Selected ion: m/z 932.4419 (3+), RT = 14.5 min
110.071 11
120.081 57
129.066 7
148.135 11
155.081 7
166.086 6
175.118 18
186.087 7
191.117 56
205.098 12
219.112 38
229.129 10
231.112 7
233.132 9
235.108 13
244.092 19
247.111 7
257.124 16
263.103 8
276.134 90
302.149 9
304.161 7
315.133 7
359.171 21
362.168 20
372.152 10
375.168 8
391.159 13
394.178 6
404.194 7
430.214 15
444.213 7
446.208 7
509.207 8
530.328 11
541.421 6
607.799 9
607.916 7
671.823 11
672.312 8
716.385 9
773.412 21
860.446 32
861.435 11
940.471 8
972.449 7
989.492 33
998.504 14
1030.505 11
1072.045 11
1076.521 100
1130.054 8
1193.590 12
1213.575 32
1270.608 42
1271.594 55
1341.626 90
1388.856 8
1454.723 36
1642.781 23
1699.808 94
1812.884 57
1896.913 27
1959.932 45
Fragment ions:
175.118	y1 +R
304.161	y2 +E
530.328	y4 +LI
716.385	y6 +GE
773.412	y7 +G
860.446	y8 +S
989.492	y9 +E
1076.521	y10 +S
1213.575	y11 +H
1270.608	y12 +G
1341.626	y13 +A
1454.723	y14 +L
1642.781	y16 +GM
1699.808	y17 +G
1812.884	y18 +L
1959.932	y19 +M[Oxidation]
219.112	b2 +AF
276.134	b3 +G
404.194	b5 +AG
972.449	y9-NH3
191.117	a2
129.066	int(GA)
186.087	int(GAG)
205.098	int(FG)
235.108	int(DF-CO)
244.092	int(GAD)
247.111	int(VM[Oxidation])
257.124	int(GAGA)
263.103	int(DF)
359.171	int(LGGM)
362.168	int(DFV)
375.168	int(M[Oxidation]LGG)
391.159	int(GADF)
394.178	int(FVM[Oxidation])
509.207	int(DFVM[Oxidation])
110.071	immonium H
120.081	immonium F
Peptide: AFGAGADFVM[Oxidation]LGGMLAGHSESGGELIER
Estimated confidence: secure
Could also be: -
Mods: oxidation on M10 | Formula: C120H187N33O40S2 | Share of listed intensity explained: 78% | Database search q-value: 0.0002 | Order not shown by the fragments: A1-F2, A4-G5, A6-V9, G13-M14, G23-E24

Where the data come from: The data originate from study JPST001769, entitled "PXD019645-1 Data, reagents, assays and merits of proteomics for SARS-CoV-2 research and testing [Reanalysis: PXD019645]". Cleaved with trypsin. The mass spectrometer used for acquisition was Orbitrap Fusion Lumos.